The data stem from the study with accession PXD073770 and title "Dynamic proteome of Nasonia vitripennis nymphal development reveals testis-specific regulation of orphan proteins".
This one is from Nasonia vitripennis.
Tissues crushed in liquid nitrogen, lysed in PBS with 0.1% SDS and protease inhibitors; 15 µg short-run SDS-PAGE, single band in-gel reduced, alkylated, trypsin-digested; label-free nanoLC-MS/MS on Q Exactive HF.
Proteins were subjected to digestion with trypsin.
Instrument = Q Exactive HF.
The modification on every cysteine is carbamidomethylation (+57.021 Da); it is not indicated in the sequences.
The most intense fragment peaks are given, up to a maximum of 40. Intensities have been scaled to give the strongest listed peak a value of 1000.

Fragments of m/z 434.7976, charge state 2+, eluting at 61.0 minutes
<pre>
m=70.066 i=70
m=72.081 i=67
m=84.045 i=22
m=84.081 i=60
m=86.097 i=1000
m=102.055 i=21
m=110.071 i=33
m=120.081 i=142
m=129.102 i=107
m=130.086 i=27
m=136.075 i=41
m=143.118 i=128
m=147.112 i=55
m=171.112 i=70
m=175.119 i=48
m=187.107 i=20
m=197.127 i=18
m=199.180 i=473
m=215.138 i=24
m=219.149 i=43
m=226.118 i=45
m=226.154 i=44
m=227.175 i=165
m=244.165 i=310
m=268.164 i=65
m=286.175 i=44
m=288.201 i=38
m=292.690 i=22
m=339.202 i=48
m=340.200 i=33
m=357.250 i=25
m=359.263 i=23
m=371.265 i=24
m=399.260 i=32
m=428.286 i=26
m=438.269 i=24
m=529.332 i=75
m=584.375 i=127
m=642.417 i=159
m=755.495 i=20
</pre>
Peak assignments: {"147.112": "y1 +K", "244.165": "y2 +P", "357.250": "y3 +L", "428.286": "y4 +A", "529.332": "y5 +T", "642.417": "y6 +L", "755.495": "y7 +L", "227.175": "b2 +LL", "129.102": "y1-H2O", "130.086": "y1-NH3", "226.154": "y2-H2O", "199.180": "a2", "197.127": "int. LT-H2O", "215.138": "int. LT", "268.164": "int. LTA-H2O", "286.175": "int. LTA", "399.260": "int. LLTA", "70.066": "immonium P", "84.081": "immonium K-NH3", "86.097": "immonium L/I"}
Proposed peptide: LLLTALPK
How sure: very strong, 99%
Elemental formula: C42H77N9O10
Cleavages seen: 7 of 7
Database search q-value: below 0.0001
Observed mass: 867.581 Da